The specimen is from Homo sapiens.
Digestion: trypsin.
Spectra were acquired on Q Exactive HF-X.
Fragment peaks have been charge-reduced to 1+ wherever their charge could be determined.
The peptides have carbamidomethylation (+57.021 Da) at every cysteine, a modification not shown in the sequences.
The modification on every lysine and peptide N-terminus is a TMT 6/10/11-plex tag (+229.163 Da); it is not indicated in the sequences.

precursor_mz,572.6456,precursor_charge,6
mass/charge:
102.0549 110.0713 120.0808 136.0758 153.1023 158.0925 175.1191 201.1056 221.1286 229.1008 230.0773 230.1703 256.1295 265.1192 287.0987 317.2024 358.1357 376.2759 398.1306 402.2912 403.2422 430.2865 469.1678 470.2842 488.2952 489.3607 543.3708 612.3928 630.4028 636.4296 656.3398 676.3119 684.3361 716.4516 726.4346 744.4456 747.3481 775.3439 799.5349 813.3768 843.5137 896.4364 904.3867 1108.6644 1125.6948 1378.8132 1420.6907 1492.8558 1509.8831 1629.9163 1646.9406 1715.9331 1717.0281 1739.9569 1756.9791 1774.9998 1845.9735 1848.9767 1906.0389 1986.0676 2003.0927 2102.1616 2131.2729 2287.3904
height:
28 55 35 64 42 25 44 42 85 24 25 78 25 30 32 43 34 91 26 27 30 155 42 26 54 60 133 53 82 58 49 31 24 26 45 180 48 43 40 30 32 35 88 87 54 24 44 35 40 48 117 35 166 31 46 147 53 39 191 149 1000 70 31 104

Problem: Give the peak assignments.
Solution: y1 = 175.12; y5 = 799.53; y8 = 1125.69; y11 = 1509.88; y12 = 1646.94; y13 = 1775.00; y14 = 1906.04; y15 = 2003.09; y16 = 2102.16; b1 = 317.20; b2 = 430.29; b3 = 543.37; b4 = 630.40; b5 = 744.45; b6 = 843.51; y1-NH3 = 158.09; y8-NH3 = 1108.66; y10-NH3 = 1378.81; y11-NH3 = 1492.86; y12-NH3 = 1629.92; y13-H2O = 1756.98; y15-NH3 = 1986.07; b4-H2O = 612.39; b5-H2O = 726.43; a2 = 402.29; a5 = 716.45; parent++ = 1715.93; int. PM-CO = 201.11; int. PM = 229.10; int. DN = 230.08; int. GDN = 287.10; int. GDNA = 358.14; E immonium = 102.05; H immonium = 110.07; tag ion = 230.17

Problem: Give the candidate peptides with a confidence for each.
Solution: SLLSNVEGDNAVPMQHNNRPTQPLKGR
Est. probability: 99%